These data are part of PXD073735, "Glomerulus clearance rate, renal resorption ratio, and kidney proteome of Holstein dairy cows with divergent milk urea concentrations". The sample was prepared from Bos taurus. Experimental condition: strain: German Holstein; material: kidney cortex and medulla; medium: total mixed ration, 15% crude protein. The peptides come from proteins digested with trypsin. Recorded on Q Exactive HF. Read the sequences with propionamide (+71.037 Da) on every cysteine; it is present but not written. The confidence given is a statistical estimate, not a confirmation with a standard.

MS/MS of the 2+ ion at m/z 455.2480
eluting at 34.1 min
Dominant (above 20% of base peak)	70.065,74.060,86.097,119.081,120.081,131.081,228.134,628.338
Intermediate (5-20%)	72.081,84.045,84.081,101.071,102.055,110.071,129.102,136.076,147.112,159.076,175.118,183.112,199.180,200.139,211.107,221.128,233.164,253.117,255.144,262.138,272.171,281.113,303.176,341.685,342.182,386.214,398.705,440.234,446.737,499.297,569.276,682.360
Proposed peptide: NLIEHQR 50%; alternatively NLLEHQR 50%
The sequence fits with Ile and with Leu.
Marked peaks (best match):
84.045 → imm E-H2O
86.097 → imm L/I
101.071 → imm Q
102.055 → imm E
110.071 → imm H
175.118 → y1
200.139 → a2
211.107 → b2-NH3
228.134 → b2
303.176 → y2
341.685 → y5 2+
440.234 → y3
446.737 → prec-NH3 2+
569.276 → y4
682.360 → y5